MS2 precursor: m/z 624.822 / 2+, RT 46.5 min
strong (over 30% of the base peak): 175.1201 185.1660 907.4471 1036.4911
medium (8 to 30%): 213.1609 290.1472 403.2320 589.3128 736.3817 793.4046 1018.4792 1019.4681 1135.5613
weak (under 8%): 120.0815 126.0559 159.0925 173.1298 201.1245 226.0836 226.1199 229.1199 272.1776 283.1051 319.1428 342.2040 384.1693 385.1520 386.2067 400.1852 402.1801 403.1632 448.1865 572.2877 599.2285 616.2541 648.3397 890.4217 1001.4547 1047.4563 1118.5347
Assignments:
- y(1) +R, 175.1201
- y(2) +D, 290.1472
- y(3) +I, 403.2320
- y(4) +W, 589.3128
- y(5) +F, 736.3817
- y(6) +G, 793.4046
- y(7) +N, 907.4471
- y(8) +E, 1036.4911
- y(9) +V, 1135.5613
- b(2) +IV, 213.1609
- b(3) +E, 342.2040
- y(3)-17, 386.2067
- y(4)-17, 572.2877
- y(7)-17, 890.4217
- y(8)-18, 1018.4792
- y(8)-17, 1019.4681
- y(9)-17, 1118.5347
- a(2), 185.1660
- internal-VE-28, 201.1245
- internal-VE, 229.1199
- internal-NGF, 319.1428
- internal-VENG, 400.1852
- internal-ENGF, 448.1865
- immonium F, 120.0815
- immonium W, 159.0925
Sequence: IVENGFWIDR
Estimated confidence: 99%
Mods: none
Calculated mass: 1247.6299 Da
Intensity explained: 92%
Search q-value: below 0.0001
Source protein: Venom dipeptidyl peptidase 4 (LOC113501552, A0A7E5WD01)
Residues: 640-649
Residues the ladder does not order: none

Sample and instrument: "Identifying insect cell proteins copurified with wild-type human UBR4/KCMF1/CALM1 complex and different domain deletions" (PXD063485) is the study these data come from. The sample was prepared from Trichoplusia ni. Digestion was done with trypsin. Fragmentation was carried out by HCD, with Orbitrap Exploris 480 as the instrument.